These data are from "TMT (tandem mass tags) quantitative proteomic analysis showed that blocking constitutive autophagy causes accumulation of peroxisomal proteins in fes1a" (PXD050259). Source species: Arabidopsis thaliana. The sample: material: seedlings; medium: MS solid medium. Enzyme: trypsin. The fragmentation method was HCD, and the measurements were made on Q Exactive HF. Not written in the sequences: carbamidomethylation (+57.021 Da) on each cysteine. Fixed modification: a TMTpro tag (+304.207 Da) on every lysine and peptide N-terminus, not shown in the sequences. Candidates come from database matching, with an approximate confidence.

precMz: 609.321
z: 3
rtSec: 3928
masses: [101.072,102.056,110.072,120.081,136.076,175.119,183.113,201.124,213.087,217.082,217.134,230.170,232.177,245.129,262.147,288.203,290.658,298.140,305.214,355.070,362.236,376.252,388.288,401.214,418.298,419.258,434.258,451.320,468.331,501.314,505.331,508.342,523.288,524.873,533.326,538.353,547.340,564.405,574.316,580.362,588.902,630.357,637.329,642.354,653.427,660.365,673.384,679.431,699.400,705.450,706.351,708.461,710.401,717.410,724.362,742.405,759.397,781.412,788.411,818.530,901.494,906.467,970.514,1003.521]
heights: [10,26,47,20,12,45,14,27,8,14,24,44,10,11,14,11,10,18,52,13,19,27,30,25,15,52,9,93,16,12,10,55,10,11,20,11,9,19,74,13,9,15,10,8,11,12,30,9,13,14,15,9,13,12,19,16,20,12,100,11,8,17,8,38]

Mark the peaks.
  102.056 imm E
  120.081 imm F
  175.119 y1
  305.214 tag ion
  376.252 b1
  501.314 y5
  523.288 b2
  630.357 y6
  637.329 b4
  660.365 b5-CH4SO
  706.351 b5-H2O
  724.362 b5
  759.397 y7
  906.467 y8
  1003.521 y9

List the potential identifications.
AM(ox)GGSVPFEEALAAR (99%)
Looks chimeric with: GPDVDLSEVTGK [z=3] - y1 451.320, y2 508.342, b3 574.316, b4 673.384, y4 708.461, b5 788.411, b6 901.494